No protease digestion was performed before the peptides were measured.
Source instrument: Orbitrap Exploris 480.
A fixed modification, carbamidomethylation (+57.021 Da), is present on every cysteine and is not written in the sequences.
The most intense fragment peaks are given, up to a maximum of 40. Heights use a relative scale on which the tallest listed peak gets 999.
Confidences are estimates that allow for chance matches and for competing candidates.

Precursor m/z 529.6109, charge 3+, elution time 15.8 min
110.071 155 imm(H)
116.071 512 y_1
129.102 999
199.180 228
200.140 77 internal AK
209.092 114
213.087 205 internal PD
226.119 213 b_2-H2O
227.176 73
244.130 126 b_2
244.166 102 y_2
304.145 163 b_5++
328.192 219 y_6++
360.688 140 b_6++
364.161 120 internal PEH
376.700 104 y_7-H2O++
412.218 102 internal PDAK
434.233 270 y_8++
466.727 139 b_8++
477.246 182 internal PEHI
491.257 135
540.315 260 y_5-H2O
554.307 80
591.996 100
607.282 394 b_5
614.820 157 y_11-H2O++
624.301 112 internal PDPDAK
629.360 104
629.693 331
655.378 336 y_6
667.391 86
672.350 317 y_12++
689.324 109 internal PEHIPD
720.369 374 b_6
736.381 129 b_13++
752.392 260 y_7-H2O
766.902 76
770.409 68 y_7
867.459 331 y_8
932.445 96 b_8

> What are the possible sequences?
DKPEHIPDPDAKKP [98%]

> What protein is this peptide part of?
Calreticulin (CALR, P27797), residues 237 to 250.

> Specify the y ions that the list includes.
y1, y2, y6, y7, y8 and y12.

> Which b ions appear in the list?
b2, b5, b6, b8 and b13.